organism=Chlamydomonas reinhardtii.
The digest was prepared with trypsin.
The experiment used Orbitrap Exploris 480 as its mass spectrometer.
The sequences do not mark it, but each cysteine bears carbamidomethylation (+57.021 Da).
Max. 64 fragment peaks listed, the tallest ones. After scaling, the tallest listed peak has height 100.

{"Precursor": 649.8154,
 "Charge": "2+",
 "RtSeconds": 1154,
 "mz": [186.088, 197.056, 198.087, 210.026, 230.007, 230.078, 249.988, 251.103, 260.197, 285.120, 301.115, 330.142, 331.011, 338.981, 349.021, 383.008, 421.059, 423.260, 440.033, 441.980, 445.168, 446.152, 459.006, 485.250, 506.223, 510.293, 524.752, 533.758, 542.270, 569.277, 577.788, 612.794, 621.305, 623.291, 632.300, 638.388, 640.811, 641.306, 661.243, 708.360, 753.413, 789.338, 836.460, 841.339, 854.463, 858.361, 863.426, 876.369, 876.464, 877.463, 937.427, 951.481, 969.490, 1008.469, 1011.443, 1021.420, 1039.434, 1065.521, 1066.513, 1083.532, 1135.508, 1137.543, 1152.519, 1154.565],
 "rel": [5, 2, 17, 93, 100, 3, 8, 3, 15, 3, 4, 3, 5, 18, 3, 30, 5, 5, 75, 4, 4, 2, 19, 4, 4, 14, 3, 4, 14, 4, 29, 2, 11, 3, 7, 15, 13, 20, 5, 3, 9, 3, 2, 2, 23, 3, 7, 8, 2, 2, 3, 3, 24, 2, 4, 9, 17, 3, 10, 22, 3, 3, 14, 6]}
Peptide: GSANDTDKSYIK - 99%
Molecular formula: C54H87N15O22
Precursor error: +1.0 ppm
Bond coverage: 11 of 11
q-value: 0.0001
Peak annotations: 260.20 is y2, 423.26 is y3, 510.29 is y4, 638.39 is y5, 753.41 is y6, 854.46 is y7, 969.49 is y8, 485.25 is y8++, 1083.53 is y9, 542.27 is y9++, 1154.57 is y10, 577.79 is y10++, 621.31 is y11++, 330.14 is b4, 445.17 is b5, 661.24 is b7, 789.34 is b8, 876.37 is b9, 1039.43 is b10, 1152.52 is b11, 951.48 is y8-H2O, 1065.52 is y9-H2O, 1066.51 is y9-NH3, 533.76 is y9-NH3++, 1137.54 is y10-NH3, 569.28 is y10-NH3++, 612.79 is y11-NH3++, 198.09 is b3-H2O, 858.36 is b9-H2O, 1021.42 is b10-H2O, 1011.44 is a10, 640.81 is precursor-H2O++, 641.31 is precursor-NH3++, 186.09 is internal AN, 230.08 is internal ND, 251.10 is internal SY, 301.12 is internal AND, 446.15 is internal NDTD